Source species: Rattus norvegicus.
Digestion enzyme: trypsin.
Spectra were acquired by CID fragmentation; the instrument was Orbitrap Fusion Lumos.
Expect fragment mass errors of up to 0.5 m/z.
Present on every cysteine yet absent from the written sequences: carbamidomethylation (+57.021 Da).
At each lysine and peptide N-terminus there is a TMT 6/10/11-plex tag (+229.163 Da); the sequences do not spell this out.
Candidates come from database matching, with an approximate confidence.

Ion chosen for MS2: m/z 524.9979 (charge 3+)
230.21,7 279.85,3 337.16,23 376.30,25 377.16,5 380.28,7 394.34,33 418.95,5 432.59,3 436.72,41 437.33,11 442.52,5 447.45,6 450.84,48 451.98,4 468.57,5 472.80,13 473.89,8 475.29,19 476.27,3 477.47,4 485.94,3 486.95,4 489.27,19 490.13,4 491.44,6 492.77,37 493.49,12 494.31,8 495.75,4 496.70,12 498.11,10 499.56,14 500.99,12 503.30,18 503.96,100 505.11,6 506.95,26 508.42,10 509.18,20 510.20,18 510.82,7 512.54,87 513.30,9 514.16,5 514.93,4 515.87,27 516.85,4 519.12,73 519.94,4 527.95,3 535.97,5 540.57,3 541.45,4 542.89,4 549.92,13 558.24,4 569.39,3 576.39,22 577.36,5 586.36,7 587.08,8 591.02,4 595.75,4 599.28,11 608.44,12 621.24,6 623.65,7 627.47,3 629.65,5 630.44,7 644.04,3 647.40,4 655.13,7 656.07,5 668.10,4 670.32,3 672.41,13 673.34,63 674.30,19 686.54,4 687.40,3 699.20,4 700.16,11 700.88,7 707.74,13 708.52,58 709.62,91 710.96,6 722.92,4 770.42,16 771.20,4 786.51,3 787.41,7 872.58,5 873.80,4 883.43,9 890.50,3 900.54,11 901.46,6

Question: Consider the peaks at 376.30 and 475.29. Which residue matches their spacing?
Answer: The gap equals 98.99 and corresponds to valine (V), which has a residue mass of 99.07.

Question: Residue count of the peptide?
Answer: Peptide length = 10 residues.

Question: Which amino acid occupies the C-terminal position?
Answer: That is lysine (K).

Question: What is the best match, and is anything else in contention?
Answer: TRVSNLPTVK
Match confidence: 99%

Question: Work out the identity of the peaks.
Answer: b4^2+ or y4^2+ (337.16), y1 (376.30), y1 13C (377.16), b5^2+ (394.34), b6^2+ or y6^2+ (450.84), y2 (475.29), y2 13C (476.27), b7^2+ (499.56), prec-H2O^3+ (519.12), b8^2+ (549.92), y3 (576.39), y3 13C (577.36), b3 (586.36), b9^2+ (599.28), b4 or y4 (673.34), b5-NH3 (770.42), y5 (786.51), b5 (787.41), y6 or b6 (900.54)

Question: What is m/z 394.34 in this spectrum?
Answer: It is b5^2+ at m/z 394.34: the first 5 residues (TRVSN), charge 2+.